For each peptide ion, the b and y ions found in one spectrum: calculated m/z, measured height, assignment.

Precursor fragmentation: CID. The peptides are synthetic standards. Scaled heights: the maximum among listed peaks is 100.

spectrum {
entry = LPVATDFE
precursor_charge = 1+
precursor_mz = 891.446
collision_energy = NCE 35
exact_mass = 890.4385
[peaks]
597.324:100.0 = b6
744.393:51.0 = b7
582.241:31.0 = y5
778.362:28.0 = y7
381.250:17.0 = b4
482.297:17.0 = b5
295.129:5.0 = y2
310.213:5.0 = b3
511.203:4.0 = y4
410.156:3.0 = y3
681.309:2.0 = y6
}

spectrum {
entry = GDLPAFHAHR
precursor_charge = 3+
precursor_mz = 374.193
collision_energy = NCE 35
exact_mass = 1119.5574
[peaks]
418.220:100.0 = y7++
474.762:22.0 = y8++
286.140:9.0 = b3
260.641:7.0 = y4++
173.056:4.0 = b2
520.274:3.0 = y4
334.175:2.0 = y5++
369.693:2.0 = y6++
383.215:2.0 = y3
175.119:1.0 = y1
}

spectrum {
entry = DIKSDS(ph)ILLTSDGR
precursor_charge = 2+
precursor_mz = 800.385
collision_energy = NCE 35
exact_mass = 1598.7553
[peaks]
742.871:100.0 = y13++
535.247:68.0 = y5
686.329:50.0 = y12++
761.415:47.0 = y7
648.331:45.0 = y6
444.245:26.0 = b4
1065.523:23.0 = b9
1041.498:22.0 = y9
1243.557:22.0 = y11
434.199:21.0 = y4
559.272:17.0 = b5
1156.525:16.0 = y10
1368.629:15.0 = b12
232.140:13.0 = y2
684.818:13.0 = b12++
874.499:13.0 = y8
622.282:11.0 = y11++
357.213:7.0 = b3
726.271:7.0 = b6
1253.602:7.0 = b11
583.789:6.0 = b10++
952.439:5.0 = b8
347.167:4.0 = y3
713.329:4.0 = b13++
1166.570:4.0 = b10
521.252:3.0 = y9++
627.305:3.0 = b11++
839.355:3.0 = b7
420.181:2.0 = b7++
533.265:2.0 = b9++
1425.651:2.0 = b13
229.118:1.0 = b2
381.211:1.0 = y7++
1371.652:1.0 = y12
}

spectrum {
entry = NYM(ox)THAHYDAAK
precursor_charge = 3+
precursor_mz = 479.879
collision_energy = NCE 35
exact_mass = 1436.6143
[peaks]
580.761:100.0 = y10++
507.244:52.6 = y9++
662.293:31.6 = y11++
663.255:31.6 = b5
436.179:29.0 = b7++
567.277:21.1 = y5
289.187:18.4 = y3
388.190:18.4 = y7++
456.720:18.4 = y8++
646.262:18.4 = b11++
575.225:15.8 = b9++
610.743:15.8 = b10++
278.114:10.5 = b2
425.149:10.5 = b3
404.214:7.9 = y4
352.672:5.3 = y6++
704.336:5.3 = y6
147.113:2.6 = y1
517.711:2.6 = b8++
734.293:2.6 = b6
}

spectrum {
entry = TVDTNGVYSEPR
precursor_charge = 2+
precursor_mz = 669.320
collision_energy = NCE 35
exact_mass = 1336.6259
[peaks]
651.310:100.0 = y5
272.172:24.0 = y2
488.246:24.0 = y4
1137.517:22.0 = y10
569.262:19.0 = y10++
807.400:17.0 = y7
401.214:9.0 = y3
750.378:8.0 = y6
921.442:7.0 = y8
687.331:6.0 = b7
1022.490:6.0 = y9
1066.469:6.0 = b10
316.150:5.0 = b3
417.198:5.0 = b4
588.262:5.0 = b6
850.394:4.0 = b8
1163.521:4.0 = b11
201.123:3.0 = b2
531.241:3.0 = b5
618.796:3.0 = y11++
937.426:3.0 = b9
375.693:2.0 = y6++
461.225:2.0 = y8++
511.749:2.0 = y9++
}

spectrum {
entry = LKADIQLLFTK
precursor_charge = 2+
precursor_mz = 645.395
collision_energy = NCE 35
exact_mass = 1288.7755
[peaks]
1048.604:100.0 = y9
588.853:27.0 = y10++
977.567:23.0 = y8
395.229:18.0 = y3
749.456:17.0 = y6
862.540:17.0 = y7
895.561:16.0 = b8
242.186:14.0 = b2
1042.630:10.0 = b9
428.250:9.0 = b4
621.397:9.0 = y5
508.313:8.0 = y4
541.334:8.0 = b5
782.477:6.0 = b7
248.160:5.0 = y2
669.393:4.0 = b6
1143.677:4.0 = b10
313.223:3.0 = b3
}

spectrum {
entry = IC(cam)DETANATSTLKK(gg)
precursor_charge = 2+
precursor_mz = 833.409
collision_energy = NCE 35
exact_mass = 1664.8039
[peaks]
976.542:100.0 = y8
791.462:94.0 = y6
690.414:74.0 = y5
776.867:62.0 = y13++
1047.579:58.0 = y9
862.499:54.0 = y7
389.251:50.0 = y2
1392.697:48.0 = y12
1148.627:45.0 = y10
804.319:34.0 = b7
1277.670:31.0 = y11
502.335:29.0 = y3
603.382:28.0 = y4
261.156:23.0 = y1
1405.663:19.0 = b13
875.356:14.0 = b8
696.852:12.0 = y12++
518.192:11.0 = b4
274.122:8.0 = b2
574.817:5.0 = y10++
619.239:5.0 = b5
1164.484:5.0 = b11
1063.436:4.0 = b10
703.335:2.0 = b13++
}

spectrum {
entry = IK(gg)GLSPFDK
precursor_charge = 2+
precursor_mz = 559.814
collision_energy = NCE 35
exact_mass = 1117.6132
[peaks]
763.398:100.0 = y7
503.272:44.0 = y8++
506.261:21.0 = y4
593.293:17.0 = y5
356.229:16.0 = b2
613.367:12.0 = b5
413.251:9.0 = b3
526.335:9.0 = b4
972.515:7.0 = b8
706.377:6.0 = y6
857.488:4.0 = b7
262.140:3.0 = y2
486.761:3.0 = b8++
1005.536:3.0 = y8
409.208:2.0 = y3
253.634:1.0 = y4++
710.420:1.0 = b6
}

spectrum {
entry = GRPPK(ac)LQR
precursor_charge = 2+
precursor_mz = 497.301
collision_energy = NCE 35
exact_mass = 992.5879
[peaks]
780.473:100.0 = y6
390.740:54.0 = y6++
214.130:24.0 = b2
819.484:16.0 = b7
175.119:7.0 = y1
578.341:6.0 = b5
691.425:6.0 = b6
342.214:4.0 = y5++
683.420:4.0 = y5
410.245:3.0 = b7++
346.216:2.0 = b6++
416.262:2.0 = y3
468.791:2.0 = y7++
303.178:1.0 = y2
586.367:1.0 = y4
}

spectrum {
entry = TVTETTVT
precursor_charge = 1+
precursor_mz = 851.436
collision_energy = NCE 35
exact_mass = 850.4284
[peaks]
732.377:100.0 = b7
633.309:29.0 = b6
532.261:13.2 = b5
651.320:10.5 = y6
431.214:5.3 = b4
421.229:2.6 = y4
}

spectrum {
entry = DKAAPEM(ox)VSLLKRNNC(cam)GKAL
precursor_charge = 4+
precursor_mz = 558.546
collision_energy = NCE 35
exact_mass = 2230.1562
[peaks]
530.788:100.0 = y9++
663.352:94.2 = y18+++
639.673:88.5 = y17+++
615.994:70.1 = y16+++
687.388:34.5 = y12++
736.922:17.2 = y13++
700.694:14.9 = b19+++
923.487:14.9 = y16++
643.872:13.8 = y11++
677.015:13.8 = b18+++
386.203:10.3 = b4
540.629:10.3 = y14+++
458.594:9.2 = y12+++
587.330:8.0 = y10++
244.129:6.9 = b2
315.166:5.7 = b3
634.317:5.7 = b17+++
810.440:5.7 = y14++
858.403:5.7 = b8
485.938:4.6 = b13+++
491.617:4.6 = y13+++
612.299:4.6 = b6
662.329:4.6 = y6
759.334:4.6 = b7
429.705:3.4 = b8++
466.740:3.4 = y8++
473.221:3.4 = b9++
483.256:3.4 = b5
586.305:3.4 = b11++
380.171:2.3 = b7++
548.286:2.3 = y5
583.643:2.3 = y15+++
615.310:2.3 = b16+++
650.352:2.3 = b12++
728.403:2.3 = b13++
203.139:1.1 = y2
391.889:1.1 = y10+++
874.961:1.1 = y15++
}

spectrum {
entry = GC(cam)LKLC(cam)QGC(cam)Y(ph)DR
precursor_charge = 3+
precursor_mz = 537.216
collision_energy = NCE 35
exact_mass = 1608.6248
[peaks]
696.794:100.0 = y10++
640.252:22.0 = y9++
750.228:10.0 = y5
218.059:9.0 = b2
375.617:7.0 = y5++
430.710:7.0 = b7++
519.662:7.0 = y7++
693.206:5.0 = y4
331.143:4.0 = b3
439.647:4.0 = y6++
576.204:4.0 = y8++
732.353:4.0 = b6
459.238:3.0 = b4
175.119:2.0 = y1
347.107:2.0 = y4++
572.323:2.0 = b5
860.412:2.0 = b7
718.264:1.0 = b11++
}

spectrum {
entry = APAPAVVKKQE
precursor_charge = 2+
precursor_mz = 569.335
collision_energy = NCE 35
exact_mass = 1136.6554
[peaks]
449.771:100.0 = y8++
485.290:63.0 = y9++
495.808:39.0 = b10++
898.536:38.0 = y8
533.816:37.0 = y10++
532.309:21.0 = y4
631.377:18.0 = y5
862.551:13.0 = b9
969.573:12.0 = y9
240.134:11.0 = b3
404.214:7.0 = y3
507.293:7.0 = b6
730.446:7.0 = y6
606.361:6.0 = b7
734.456:6.0 = b8
169.097:5.0 = b2
276.119:4.0 = y2
337.187:4.0 = b4
801.483:4.0 = y7
408.224:3.0 = b5
365.727:2.0 = y6++
}